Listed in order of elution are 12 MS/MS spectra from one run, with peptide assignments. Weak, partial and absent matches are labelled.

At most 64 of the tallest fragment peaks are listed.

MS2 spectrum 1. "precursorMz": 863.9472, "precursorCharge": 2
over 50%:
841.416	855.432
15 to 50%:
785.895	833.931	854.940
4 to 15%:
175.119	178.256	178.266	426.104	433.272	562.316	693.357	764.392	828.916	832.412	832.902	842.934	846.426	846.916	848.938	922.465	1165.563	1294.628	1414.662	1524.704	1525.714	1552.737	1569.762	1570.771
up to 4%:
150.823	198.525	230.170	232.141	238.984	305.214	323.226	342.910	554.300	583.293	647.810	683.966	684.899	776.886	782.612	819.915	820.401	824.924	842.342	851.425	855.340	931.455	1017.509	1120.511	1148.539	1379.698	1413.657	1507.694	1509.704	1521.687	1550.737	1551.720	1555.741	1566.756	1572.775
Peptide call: [TMTpro]-QEMASASSSQR[Dimethyl]GR
Estimated probability: 85%
Other candidates: anything else, probability 15%
Modifications: a TMTpro tag on the N-terminus and dimethylation on R11
Monoisotopic mass: 1725.8753 Da
Explained intensity: 33%
Source protein: Heterogeneous nuclear ribonucleoprotein A1 (Hnrnpa1, P49312)
What each peak is: 175.119 y1 | 232.141 y2 | 1165.563 y11 | 583.293 y11++ | 1294.628 y12 | 647.810 y12++ | 433.272 b1 | 562.316 b2 | 693.357 b3 | 764.392 b4 | 851.425 b5 | 922.465 b6 | 776.886 b12++ | 1017.509 y10-NH3 | 1148.539 y11-NH3 | 854.940 p-H2O++ | 855.432 p-NH3++ | 305.214 whole tag

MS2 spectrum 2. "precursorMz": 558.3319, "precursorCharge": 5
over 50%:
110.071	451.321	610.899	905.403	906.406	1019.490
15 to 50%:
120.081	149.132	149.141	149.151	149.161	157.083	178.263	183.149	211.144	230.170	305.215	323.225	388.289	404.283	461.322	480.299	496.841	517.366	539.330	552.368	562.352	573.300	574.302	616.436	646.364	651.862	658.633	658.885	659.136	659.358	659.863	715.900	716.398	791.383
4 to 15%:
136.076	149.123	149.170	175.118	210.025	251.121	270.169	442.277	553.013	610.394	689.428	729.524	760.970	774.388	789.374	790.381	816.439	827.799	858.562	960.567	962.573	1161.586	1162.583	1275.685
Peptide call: [TMTpro]-K[TMTpro]ALAIDHLNEDQLRE[Dehydrated]K[TMTpro]
Estimated probability: 70%
Other candidates: [TMTpro]-K[TMTpro]ALAIDHLNED[Dehydrated]QLREK[TMTpro], probability 10%; [TMTpro]-K[TMTpro]ALAIDHLNE[Dehydrated]DQLREK[TMTpro], probability 5%
Source protein: Troponin T, cardiac muscle (Tnnt2, P50752)
What each peak is, taking the likeliest candidate: 451.321 y1 | 562.352 y2 | 480.299 y5++ | 659.358 y8++ | 715.900 y9++ | 461.322 b3++ | 496.841 b4++ | 610.899 b6++ | 110.071 imm. H | 305.215 whole tag | 659.863 y8++ isotope | 716.398 y9++ isotope

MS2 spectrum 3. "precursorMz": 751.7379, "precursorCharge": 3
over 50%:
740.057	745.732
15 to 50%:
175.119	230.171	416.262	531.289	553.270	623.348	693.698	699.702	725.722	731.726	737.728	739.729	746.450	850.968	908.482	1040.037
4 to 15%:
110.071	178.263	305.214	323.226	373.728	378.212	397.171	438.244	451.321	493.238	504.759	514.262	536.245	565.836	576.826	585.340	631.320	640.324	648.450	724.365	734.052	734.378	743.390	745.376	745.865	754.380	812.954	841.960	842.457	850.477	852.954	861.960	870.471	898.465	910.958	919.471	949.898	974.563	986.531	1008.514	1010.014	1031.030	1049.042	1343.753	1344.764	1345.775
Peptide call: [TMTpro]-ARVDVERDNLIDDLQR plus a sodium ion in place of a proton (+21.982 Da), site not determined
Estimated probability: 40%
Other candidates: anything else, probability 60%
What each peak is: 175.119 y1 | 416.262 y3 | 553.270 y4 | 1008.514 y8 | 504.759 y8++ | 640.324 y10++ | 754.380 y12++ | 746.450 b4 | 373.728 b4++ | 974.563 b6 | 565.836 b7++ | 623.348 b8++ | 850.968 b12++ | 919.471 b13++ | 1040.037 b15++ | 536.245 y4-NH3 | 631.320 y10-H2O++ | 745.376 y12-H2O++ | 745.865 y12-NH3++ | 841.960 b12-H2O++ | 842.457 b12-NH3++ | 910.958 b13-NH3++ | 1031.030 b15-H2O++ | 745.732 p-H2O+++ | 305.214 whole tag

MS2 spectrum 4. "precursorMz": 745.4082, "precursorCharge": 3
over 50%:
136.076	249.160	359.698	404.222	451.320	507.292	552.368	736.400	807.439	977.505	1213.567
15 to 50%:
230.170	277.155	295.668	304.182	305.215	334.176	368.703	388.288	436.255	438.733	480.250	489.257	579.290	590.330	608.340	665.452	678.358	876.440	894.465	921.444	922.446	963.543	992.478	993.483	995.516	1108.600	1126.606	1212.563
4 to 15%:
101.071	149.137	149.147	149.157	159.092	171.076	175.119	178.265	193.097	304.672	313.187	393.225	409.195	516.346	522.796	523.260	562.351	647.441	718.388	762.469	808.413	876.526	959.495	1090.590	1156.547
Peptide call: [TMTpro]-MATQASTLYSNN[Ammonia-loss]ITK[TMTpro]
Estimated probability: 45%
Other candidates: [TMTpro]-MATQASTLYSN[Ammonia-loss]NITK[TMTpro], probability 30%; anything else, probability 25%
What each peak is, taking the likeliest candidate: 451.320 y1 | 552.368 y2 | 665.452 y3 | 762.469 y4 | 963.543 y6 | 1126.606 y7 | 436.255 b1 | 507.292 b2 | 608.340 b3 | 736.400 b4 | 807.439 b5 | 894.465 b6 | 995.516 b7 | 1108.600 b8 | 647.441 y3-H2O | 590.330 b3-H2O | 718.388 b4-H2O | 977.505 b7-H2O | 1090.590 b8-H2O | 249.160 internal-LY-CO | 277.155 internal-LY | 101.071 imm. Q | 136.076 imm. Y | 305.215 whole tag

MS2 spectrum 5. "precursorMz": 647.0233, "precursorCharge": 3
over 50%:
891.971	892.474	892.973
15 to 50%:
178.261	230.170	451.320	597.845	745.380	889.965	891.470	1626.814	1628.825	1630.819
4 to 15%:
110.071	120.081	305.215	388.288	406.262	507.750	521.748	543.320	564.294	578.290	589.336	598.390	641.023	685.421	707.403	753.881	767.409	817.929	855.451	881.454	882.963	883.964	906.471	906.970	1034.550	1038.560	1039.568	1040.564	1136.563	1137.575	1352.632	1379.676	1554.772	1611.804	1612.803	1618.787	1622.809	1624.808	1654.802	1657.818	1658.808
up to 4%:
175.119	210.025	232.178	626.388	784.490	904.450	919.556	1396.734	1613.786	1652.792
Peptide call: none found

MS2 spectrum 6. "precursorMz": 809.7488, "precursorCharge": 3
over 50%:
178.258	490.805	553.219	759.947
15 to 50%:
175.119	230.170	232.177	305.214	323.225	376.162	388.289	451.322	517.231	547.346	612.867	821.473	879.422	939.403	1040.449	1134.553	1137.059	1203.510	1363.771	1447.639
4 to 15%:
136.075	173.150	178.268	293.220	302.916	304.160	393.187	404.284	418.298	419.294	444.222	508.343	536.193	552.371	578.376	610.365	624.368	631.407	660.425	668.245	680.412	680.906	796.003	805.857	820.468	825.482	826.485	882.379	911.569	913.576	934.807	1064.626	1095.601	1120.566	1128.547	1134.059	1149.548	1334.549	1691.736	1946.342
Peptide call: [TMTpro]-K[TMTpro]GADIMYTGTLDC[Carbamidomethyl]W[Dioxidation]R
Estimated probability: 90%
Other candidates: none close
Modifications: a TMTpro tag on the N-terminus, a TMTpro tag on K1, carbamidomethylation on C13 and dioxidation on W14
Monoisotopic mass: 2426.2219 Da
Explained intensity: 42%
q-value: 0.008
Source protein: ADP/ATP translocase 1 (Slc25a4, P48962)
What each peak is: 175.119 y1 | 393.187 y2 | 553.219 y3 | 668.245 y4 | 882.379 y6 | 939.403 y7 | 1040.449 y8 | 1203.510 y9 | 1334.549 y10 | 1447.639 y11 | 490.805 b4++ | 547.346 b5++ | 612.867 b6++ | 376.162 y2-NH3 | 536.193 y3-NH3 | 136.075 imm. Y | 305.214 whole tag

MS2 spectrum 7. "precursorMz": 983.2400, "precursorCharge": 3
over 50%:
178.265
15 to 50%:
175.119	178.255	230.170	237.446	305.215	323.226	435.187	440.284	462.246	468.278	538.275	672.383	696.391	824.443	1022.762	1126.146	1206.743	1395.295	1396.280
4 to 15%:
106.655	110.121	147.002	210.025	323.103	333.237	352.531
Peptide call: [TMTpro]-YIDQEELNK[TMTpro]TK[TMTpro]PIWTR as its M+1 isotope
Estimated probability: 85%
Other candidates: anything else, probability 15%
Modifications: a TMTpro tag on the N-terminus, a TMTpro tag on K9 and a TMTpro tag on K11
Monoisotopic mass: 2945.6796 Da
Explained intensity: 37%
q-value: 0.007
What each peak is: 175.119 y1 | 462.246 y3 | 672.383 y5 | 1126.146 y13++ | 468.278 b1 | 696.391 b3 | 824.443 b4 | 440.284 a1 | 305.215 whole tag

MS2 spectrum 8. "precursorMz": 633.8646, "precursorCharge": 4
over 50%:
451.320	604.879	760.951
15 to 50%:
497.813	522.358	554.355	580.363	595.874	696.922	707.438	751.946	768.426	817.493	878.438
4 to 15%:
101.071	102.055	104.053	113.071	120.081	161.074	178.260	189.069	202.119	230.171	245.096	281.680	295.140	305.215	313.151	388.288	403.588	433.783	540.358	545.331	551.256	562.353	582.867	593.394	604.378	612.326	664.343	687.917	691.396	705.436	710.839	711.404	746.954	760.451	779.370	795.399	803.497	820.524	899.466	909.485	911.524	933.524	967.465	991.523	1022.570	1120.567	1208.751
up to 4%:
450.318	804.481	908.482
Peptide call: [TMTpro]-K[TMTpro]EQLTPSQLMGMEK[TMTpro]
Estimated probability: 99%
Other candidates: none close
Modifications: a TMTpro tag on the N-terminus, a TMTpro tag on K1 and a TMTpro tag on K14
Monoisotopic mass: 2531.4273 Da
Explained intensity: 65%
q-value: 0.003
Source protein: Transcription factor A, mitochondrial (Tfam, P40630)
What each peak is: 451.320 y1 | 580.363 y2 | 711.404 y3 | 768.426 y4 | 899.466 y5 | 433.783 b2++ | 497.813 b3++ | 554.355 b4++ | 1208.751 b5 | 604.879 b5++ | 696.922 b7++ | 760.951 b8++ | 817.493 b9++ | 911.524 b11++ | 562.353 y2-H2O | 281.680 y2-H2O++ | 595.874 b5-H2O++ | 687.917 b7-H2O++ | 751.946 b8-H2O++ | 161.074 internal-MG-CO | 189.069 internal-MG | 295.140 internal-PSQ-H2O | 313.151 internal-PSQ | 101.071 imm. Q | 102.055 imm. E | 104.053 imm. M | 305.215 whole tag

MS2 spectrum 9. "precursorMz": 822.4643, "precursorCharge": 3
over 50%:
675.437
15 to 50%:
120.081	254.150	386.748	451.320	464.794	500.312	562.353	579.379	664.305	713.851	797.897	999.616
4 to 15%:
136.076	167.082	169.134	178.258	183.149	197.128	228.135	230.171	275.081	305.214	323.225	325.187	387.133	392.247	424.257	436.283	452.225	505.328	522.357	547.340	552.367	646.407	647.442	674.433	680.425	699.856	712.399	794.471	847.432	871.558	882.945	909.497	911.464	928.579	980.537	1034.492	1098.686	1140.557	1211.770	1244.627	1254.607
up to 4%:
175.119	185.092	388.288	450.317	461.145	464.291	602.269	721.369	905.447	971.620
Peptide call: [TMTpro]-SLGLPVGAVINC[Carbamidomethyl]ADNTGAK[TMTpro]
Estimated probability: 99%
Other candidates: none close
Modifications: a TMTpro tag on the N-terminus, carbamidomethylation on C12 and a TMTpro tag on K19
Monoisotopic mass: 2464.3605 Da
Explained intensity: 56%
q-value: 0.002
Source protein: Large ribosomal subunit protein uL14 (Rpl23, P62830)
What each peak is: 451.320 y1 | 522.357 y2 | 579.379 y3 | 680.425 y4 | 794.471 y5 | 909.497 y6 | 980.537 y7 | 1140.557 y8 | 1254.607 y9 | 392.247 b1 | 505.328 b2 | 562.353 b3 | 675.437 b4 | 871.558 b6 | 928.579 b7 | 999.616 b8 | 1098.686 b9 | 1211.770 b10 | 647.442 a4 | 971.620 a8 | 169.134 internal-PV-CO | 197.128 internal-PV | 228.135 internal-IN | 254.150 internal-PVG | 275.081 internal-NC[Carbamidomethyl] | 325.187 internal-PVGA | 424.257 internal-PVGAV | 461.145 internal-NC[Carbamidomethyl]AD | 305.214 whole tag

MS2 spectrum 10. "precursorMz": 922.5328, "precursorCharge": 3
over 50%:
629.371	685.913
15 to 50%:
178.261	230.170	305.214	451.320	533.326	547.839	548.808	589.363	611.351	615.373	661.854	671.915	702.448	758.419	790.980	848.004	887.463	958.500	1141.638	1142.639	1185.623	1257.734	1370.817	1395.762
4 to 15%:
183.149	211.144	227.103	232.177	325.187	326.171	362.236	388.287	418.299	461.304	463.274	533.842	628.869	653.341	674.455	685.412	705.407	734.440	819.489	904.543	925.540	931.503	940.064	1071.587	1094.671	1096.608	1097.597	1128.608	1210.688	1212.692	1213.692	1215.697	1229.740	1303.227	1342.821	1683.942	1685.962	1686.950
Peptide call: [TMTpro]-LDK[TMTpro]EYLPIGGLAEFC[Carbamidomethyl]K[TMTpro]
Estimated probability: 99%
Other candidates: none close
Modifications: a TMTpro tag on the N-terminus, a TMTpro tag on K3, carbamidomethylation on C15 and a TMTpro tag on K16
Monoisotopic mass: 2764.5655 Da
Explained intensity: 59%
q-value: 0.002
Source protein: Aspartate aminotransferase, mitochondrial (Got2, P05202)
What each peak is: 451.320 y1 | 611.351 y2 | 758.419 y3 | 887.463 y4 | 958.500 y5 | 1071.587 y6 | 1128.608 y7 | 1185.623 y8 | 1395.762 y10 | 418.299 b1 | 533.326 b2 | 1094.671 b4 | 547.839 b4++ | 1257.734 b5 | 629.371 b5++ | 1370.817 b6 | 685.913 b6++ | 734.440 b7++ | 790.980 b8++ | 819.489 b9++ | 848.004 b10++ | 904.543 b11++ | 940.064 b12++ | 1229.740 a5 | 1342.821 a6 | 183.149 internal-LP-CO | 211.144 internal-LP | 325.187 internal-PIGG | 305.214 whole tag

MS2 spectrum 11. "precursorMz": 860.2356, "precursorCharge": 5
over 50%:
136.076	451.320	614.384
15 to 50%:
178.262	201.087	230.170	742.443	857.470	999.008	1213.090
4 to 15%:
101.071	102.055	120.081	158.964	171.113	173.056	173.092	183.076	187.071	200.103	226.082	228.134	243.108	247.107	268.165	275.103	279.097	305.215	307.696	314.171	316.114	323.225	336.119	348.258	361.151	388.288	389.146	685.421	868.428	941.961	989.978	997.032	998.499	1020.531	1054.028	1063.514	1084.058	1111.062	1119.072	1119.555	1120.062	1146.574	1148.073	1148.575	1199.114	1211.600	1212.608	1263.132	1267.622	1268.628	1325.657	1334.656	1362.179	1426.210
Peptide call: EAINQGMDEELERDEK[TMTpro]VFLLGEEVAQYDGAYK[TMTpro]
Estimated probability: 90%
Other candidates: none close
Modifications: a TMTpro tag on K16 and a TMTpro tag on K32
Monoisotopic mass: 4296.1393 Da
Explained intensity: 60%
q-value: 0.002
Source protein: Pyruvate dehydrogenase E1 component subunit beta, mitochondrial (Pdhb, Q9D051)
What each peak is: 451.320 y1 | 614.384 y2 | 307.696 y2++ | 685.421 y3 | 742.443 y4 | 857.470 y5 | 1020.531 y6 | 201.087 b2 | 314.171 b3 | 183.076 b2-H2O | 1267.622 b19-NH3++ | 102.055 a1 | 173.092 a2 | 171.113 internal-LG | 173.056 internal-DG | 187.071 internal-GE | 200.103 internal-AQ | 228.134 internal-IN | 243.108 internal-NQ | 279.097 internal-YD | 316.114 internal-GEE | 336.119 internal-YDG | 101.071 imm. Q | 120.081 imm. F | 136.076 imm. Y | 305.215 whole tag

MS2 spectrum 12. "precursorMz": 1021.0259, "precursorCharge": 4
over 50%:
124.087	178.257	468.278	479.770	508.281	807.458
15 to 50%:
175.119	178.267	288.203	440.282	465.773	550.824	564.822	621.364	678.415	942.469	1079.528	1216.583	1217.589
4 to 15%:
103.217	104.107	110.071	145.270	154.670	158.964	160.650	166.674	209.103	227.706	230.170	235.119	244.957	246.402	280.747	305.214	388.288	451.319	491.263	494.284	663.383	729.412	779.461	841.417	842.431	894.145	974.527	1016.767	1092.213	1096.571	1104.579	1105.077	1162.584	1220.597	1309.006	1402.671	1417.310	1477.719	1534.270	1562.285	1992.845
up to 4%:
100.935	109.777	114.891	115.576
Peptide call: [TMTpro]-YPIEHGVVTNWDDM[Oxidation]EK[TMTpro]IWYHTFYNELR as its M+1 isotope
Estimated probability: 50%
Other candidates: [TMTpro]-YPIEHGVVTNWDDMEK[TMTpro]IW[Oxidation]YHTFYNELR as its M+1 isotope, probability 15%; [TMTpro]-YPIEHGVVTNW[Oxidation]DDMEK[TMTpro]IWYHTFYNELR as its M+1 isotope, probability 15%; [TMTpro]-YPIEH[Oxidation]GVVTNWDDMEK[TMTpro]IWYHTFYNELR as its M+1 isotope, probability 5%; anything else, probability 15%
Source protein: Beta-actin-like protein 2 (Actbl2, Q8BFZ3)
What each peak is, taking the likeliest candidate: 175.119 y1 | 288.203 y2 | 841.417 y6 | 942.469 y7 | 1079.528 y8 | 468.278 b1 | 678.415 b3 | 807.458 b4 | 440.282 a1 | 779.461 a4 | 110.071 imm. H | 305.214 whole tag

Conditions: The origin of the sample is Mus musculus. The protein sample was treated with trypsin for digestion. The peptide ions were fragmented by HCD; the mass spectrometer was Orbitrap Fusion Lumos.